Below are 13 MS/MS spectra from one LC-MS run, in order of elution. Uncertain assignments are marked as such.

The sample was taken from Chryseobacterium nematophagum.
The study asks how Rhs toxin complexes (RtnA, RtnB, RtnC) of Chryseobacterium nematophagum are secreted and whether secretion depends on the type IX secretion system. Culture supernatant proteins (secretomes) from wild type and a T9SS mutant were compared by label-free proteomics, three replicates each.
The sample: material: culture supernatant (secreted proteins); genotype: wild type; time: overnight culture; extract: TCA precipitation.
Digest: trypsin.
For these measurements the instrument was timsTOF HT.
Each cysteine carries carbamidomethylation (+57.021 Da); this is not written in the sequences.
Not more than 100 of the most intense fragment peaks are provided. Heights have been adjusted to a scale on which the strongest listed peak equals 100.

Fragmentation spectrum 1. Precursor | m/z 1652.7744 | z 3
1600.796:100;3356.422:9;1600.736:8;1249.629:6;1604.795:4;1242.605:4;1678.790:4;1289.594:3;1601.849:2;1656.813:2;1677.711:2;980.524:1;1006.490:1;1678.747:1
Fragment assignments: none
Candidate peptides: unassigned

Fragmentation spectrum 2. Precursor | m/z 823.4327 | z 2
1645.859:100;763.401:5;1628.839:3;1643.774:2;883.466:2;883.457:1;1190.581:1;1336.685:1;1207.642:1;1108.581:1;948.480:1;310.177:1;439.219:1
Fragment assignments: none
Candidate peptides: no confident match

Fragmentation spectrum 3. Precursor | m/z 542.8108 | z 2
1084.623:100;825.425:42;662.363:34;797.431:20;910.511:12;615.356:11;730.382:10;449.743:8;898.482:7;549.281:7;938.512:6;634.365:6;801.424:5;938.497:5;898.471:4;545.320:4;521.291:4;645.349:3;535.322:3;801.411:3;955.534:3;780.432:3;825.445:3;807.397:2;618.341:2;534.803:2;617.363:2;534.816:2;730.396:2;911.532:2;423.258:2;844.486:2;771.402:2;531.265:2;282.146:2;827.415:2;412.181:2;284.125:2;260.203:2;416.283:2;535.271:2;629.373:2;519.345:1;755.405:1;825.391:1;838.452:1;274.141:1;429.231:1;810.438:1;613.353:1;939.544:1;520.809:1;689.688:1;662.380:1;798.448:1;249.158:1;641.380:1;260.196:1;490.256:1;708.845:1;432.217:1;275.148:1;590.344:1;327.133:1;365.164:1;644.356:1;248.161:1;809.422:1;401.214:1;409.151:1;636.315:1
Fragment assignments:
p	1084.623
b6	825.425
b5	662.363
a6	797.431
y7-H2O	910.511
b4	549.281
b7	938.512
a5	634.365
y3	423.258
b4-H2O	531.265
y2	260.196
b5-H2O	644.356
Candidate peptides:
#1 RQYTLYLK - low, 45%
#2 something else - low, 55%

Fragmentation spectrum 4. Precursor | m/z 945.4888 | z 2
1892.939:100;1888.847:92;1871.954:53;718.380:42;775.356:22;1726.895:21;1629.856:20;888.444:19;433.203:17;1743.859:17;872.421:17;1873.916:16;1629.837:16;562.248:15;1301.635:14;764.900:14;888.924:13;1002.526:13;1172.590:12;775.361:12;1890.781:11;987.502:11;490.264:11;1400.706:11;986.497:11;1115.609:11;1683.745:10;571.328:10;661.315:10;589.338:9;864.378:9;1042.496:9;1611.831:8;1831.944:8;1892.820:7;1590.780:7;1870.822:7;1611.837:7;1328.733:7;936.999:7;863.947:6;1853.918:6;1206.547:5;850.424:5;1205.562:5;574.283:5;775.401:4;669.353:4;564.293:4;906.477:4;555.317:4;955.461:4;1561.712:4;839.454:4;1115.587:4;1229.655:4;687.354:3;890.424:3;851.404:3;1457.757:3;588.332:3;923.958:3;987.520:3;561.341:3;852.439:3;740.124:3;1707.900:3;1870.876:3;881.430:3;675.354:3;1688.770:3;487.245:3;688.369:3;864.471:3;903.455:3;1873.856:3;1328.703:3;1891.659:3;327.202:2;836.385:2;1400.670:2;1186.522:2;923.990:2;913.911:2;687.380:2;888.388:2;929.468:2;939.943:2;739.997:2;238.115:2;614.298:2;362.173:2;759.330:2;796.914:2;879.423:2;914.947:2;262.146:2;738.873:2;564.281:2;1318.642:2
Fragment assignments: none
Candidate peptides: no confident match

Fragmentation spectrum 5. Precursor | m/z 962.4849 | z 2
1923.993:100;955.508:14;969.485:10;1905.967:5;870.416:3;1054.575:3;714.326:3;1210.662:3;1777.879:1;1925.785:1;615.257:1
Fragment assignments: none
Candidate peptides: no peptide assigned

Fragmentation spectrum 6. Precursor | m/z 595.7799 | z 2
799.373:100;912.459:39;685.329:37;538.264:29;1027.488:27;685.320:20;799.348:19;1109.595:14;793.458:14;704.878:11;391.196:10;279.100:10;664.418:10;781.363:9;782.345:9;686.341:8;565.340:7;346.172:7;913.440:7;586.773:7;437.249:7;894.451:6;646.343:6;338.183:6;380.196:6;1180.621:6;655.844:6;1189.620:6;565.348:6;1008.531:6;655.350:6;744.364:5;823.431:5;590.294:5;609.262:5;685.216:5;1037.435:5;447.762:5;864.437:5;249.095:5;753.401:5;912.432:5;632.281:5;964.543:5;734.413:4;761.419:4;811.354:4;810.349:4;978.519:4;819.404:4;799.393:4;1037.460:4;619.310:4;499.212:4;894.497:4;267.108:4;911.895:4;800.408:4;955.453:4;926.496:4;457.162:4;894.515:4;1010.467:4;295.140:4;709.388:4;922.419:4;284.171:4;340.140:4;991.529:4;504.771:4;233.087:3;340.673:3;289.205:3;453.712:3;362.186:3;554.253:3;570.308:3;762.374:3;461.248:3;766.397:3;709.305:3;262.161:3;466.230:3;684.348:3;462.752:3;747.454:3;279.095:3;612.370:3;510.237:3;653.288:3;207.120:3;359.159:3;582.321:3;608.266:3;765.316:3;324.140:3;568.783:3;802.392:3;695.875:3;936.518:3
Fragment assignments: none
Candidate peptides: unassigned
Some peaks fit a peptide that may have been co-isolated: EHLVEATNTEVKVYR [z=3] - b2 267.108, y2 338.183, b3 380.196, y3 437.249, y4 565.348, y5 664.418, y6 793.458, y9 1109.595

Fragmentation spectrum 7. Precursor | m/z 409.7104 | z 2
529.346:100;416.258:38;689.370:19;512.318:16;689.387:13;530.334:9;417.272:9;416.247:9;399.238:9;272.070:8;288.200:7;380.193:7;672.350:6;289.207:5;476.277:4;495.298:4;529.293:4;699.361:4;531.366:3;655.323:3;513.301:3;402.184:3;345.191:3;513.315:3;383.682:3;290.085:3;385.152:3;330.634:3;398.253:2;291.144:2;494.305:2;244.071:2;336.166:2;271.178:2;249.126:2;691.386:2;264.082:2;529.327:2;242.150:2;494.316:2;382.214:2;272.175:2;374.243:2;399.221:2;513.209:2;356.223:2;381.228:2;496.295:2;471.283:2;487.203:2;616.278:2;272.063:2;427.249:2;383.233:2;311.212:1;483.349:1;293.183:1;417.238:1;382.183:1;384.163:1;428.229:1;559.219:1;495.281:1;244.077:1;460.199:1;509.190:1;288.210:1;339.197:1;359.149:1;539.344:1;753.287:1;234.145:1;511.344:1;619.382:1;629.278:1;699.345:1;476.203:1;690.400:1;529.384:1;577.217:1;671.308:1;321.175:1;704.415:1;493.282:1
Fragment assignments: none
Candidate peptides: no peptide assigned

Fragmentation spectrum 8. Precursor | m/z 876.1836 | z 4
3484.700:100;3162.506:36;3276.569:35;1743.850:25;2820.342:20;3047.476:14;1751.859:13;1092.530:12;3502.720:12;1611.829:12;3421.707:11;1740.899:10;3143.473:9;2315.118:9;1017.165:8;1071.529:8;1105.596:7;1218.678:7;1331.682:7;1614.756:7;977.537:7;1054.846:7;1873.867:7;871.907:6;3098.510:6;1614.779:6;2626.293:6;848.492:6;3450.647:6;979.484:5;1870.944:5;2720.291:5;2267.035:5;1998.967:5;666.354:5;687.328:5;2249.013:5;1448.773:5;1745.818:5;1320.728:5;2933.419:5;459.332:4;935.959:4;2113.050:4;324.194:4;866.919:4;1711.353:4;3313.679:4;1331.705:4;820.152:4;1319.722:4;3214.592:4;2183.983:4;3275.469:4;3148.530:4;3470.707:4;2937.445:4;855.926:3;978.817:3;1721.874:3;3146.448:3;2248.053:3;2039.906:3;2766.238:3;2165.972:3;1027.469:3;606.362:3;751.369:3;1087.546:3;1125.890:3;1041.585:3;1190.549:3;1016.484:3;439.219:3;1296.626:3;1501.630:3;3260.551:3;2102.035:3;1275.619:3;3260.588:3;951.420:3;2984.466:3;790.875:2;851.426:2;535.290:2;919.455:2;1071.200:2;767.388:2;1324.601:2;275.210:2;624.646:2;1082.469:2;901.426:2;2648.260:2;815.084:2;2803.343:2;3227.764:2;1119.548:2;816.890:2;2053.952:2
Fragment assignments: none
Candidate peptides: none found
Some peaks fit a peptide that may have been co-isolated: QVLDNLTM[Oxidation]EKSDLEMQYETLQEELM[Oxidation]ALKK [z=4] - y2 275.210, y4 459.332, y5 606.362, y7 848.492, y8 977.537, y9 1105.596, y10 1218.678, b11 1275.619, y11 1319.722, y12 1448.773, y13 1611.829, y17 2113.050, b18 2183.983, y19 2315.118, y23 2820.342, y24 2933.419, y25 3047.476, y26 3162.506

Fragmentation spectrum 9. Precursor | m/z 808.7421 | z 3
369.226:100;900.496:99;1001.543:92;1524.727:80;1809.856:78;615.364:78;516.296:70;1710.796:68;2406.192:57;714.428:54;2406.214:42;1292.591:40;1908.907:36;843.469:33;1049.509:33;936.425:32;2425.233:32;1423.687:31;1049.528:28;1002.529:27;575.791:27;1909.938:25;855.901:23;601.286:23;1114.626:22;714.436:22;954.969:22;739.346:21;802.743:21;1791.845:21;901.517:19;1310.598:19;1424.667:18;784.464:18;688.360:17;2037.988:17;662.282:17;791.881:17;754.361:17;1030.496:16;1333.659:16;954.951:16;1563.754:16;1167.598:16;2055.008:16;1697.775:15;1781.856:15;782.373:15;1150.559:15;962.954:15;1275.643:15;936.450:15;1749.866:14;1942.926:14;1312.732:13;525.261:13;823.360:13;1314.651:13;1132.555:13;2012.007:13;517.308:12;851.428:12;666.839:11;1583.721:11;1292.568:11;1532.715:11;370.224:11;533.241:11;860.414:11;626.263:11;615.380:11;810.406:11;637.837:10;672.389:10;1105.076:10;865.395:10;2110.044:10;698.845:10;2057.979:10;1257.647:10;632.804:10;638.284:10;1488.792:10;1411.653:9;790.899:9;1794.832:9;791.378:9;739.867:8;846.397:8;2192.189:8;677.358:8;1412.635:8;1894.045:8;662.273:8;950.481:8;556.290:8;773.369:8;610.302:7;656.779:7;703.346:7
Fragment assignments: none
Candidate peptides: not identified

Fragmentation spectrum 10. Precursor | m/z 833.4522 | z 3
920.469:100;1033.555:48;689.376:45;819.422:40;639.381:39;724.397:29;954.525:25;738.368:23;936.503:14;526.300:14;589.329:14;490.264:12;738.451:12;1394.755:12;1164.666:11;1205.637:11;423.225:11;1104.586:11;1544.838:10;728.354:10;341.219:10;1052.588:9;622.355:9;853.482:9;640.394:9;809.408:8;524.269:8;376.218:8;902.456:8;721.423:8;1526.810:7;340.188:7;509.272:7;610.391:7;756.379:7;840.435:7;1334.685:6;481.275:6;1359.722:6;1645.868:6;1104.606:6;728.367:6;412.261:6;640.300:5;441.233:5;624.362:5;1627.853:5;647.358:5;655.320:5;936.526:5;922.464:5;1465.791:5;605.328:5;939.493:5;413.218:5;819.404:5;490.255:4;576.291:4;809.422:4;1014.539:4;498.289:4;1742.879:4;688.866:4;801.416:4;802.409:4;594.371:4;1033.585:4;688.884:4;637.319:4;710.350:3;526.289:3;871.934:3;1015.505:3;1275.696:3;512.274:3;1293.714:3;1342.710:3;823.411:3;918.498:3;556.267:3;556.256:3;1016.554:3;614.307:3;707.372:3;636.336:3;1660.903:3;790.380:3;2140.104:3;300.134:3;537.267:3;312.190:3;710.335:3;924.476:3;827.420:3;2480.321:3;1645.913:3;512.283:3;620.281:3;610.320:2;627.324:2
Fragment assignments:
b10-H2O	1033.555
b6	639.381
b9	954.525
b5	526.300
y6	589.329
y5	490.264
b7	738.451
b13	1394.755
b11	1164.666
b3	341.219
b6-NH3	622.355
b8	853.482
y4	376.218
y9-NH3	902.456
b7-NH3	721.423
y15-NH3	1526.810
int PLE	340.188
b5-NH3	509.272
b4	412.261
int TPLE	441.233
y16-NH3	1627.853
b9-H2O	936.526
b14	1465.791
int INAN	413.218
y17-NH3	1742.879
y8-NH3	801.416
y17-NH3(2+)	871.934
b12-H2O	1275.696
int PLETA	512.274
b12	1293.714
y21-NH3	2140.104
int TPL	312.190
Candidate peptides:
#1 LINANIVDTPLETAITQTVNGTAK picked at isotope +1 - fairly high, 90%

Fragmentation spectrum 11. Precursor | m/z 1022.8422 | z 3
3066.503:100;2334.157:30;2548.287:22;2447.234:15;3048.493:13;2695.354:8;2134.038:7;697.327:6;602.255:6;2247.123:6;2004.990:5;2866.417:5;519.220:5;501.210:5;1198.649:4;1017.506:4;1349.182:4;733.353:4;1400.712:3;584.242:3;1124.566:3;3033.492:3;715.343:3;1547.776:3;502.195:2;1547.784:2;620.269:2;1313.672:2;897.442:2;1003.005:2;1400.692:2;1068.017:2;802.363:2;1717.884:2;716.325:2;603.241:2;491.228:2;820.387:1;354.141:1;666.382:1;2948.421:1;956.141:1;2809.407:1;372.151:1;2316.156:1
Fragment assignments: none
Candidate peptides: not identified
Some peaks fit a peptide that may have been co-isolated: EAGNFTISLEGTEGLFSNGQAIYLYDKK [z=3] - b4 372.151, b5 519.220, b6 620.269, y5 666.382, b7 733.353, b8 820.387, y10 1198.649

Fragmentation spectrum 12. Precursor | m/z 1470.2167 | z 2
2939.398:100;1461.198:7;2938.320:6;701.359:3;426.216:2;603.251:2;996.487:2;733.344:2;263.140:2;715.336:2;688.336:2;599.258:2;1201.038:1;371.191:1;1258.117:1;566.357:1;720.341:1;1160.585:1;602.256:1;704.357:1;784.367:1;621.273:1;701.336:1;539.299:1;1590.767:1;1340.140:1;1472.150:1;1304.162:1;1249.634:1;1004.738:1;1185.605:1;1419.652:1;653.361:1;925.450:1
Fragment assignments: none
Candidate peptides: none found

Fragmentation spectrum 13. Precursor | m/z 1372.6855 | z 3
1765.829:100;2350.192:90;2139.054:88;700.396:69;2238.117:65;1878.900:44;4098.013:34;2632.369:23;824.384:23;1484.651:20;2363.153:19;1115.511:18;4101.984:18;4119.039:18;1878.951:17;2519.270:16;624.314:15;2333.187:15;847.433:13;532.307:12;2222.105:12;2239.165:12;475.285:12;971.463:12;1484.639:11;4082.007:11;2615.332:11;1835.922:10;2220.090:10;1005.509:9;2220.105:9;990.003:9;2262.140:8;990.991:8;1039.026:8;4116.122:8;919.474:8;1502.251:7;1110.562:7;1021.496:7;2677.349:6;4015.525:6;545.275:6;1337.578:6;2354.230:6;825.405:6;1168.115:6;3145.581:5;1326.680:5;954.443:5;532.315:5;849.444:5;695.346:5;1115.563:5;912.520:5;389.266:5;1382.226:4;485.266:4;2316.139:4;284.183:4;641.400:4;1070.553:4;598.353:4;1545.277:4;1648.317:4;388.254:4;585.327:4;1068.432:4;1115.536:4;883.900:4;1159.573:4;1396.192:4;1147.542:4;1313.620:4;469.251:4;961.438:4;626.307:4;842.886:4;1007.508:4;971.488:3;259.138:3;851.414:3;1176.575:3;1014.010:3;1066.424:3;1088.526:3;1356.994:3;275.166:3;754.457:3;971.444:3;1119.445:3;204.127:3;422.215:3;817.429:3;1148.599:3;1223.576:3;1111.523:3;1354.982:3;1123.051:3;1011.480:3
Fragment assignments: none
Candidate peptides: none found